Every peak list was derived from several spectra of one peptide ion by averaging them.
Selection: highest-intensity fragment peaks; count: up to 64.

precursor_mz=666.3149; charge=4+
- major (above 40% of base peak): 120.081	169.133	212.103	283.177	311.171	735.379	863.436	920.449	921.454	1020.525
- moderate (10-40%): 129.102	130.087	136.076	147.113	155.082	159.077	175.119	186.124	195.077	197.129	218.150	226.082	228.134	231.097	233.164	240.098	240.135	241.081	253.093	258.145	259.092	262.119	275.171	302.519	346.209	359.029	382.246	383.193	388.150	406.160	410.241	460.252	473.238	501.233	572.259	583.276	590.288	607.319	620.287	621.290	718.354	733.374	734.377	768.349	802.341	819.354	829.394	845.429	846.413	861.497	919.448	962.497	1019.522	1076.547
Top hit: EEFLADNPGIDAENANVQQFNAQK
Conf.: high
Modified residues: none
Monoisotopic mass: 2661.2307 Da
Matched intensity: 49%
Bond coverage: 13 of 23
Annotated peaks: imm. F (120.081) | y6 (735.379) | y7 (863.436) | int. NP (212.103) | y5 (607.319) | b3-H2O (388.150) | y7-NH3 (846.413) | int. PGID (383.193) | b2 (259.092) | y4 (460.252) | y6-NH3 (718.354) | y1-H2O (129.102) | y1 (147.113) | b4-H2O (501.233) | b3 (406.160) | y3 (346.209) | y8 (962.497) | int. VQ (228.134) | int. PG (155.082) | y2-NH3 (258.145) | b7 (819.354) | y2 (275.171) | b2-H2O (241.081) | y9 (1076.547) | y1-NH3 (130.087) | a2 (231.097) | y8-NH3(2+) (473.238) | b5 (590.288) | int. FN (262.119) | int. PGIDAE (583.276)

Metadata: The sample under study is from Escherichia coli. Precursor fragmentation: HCD.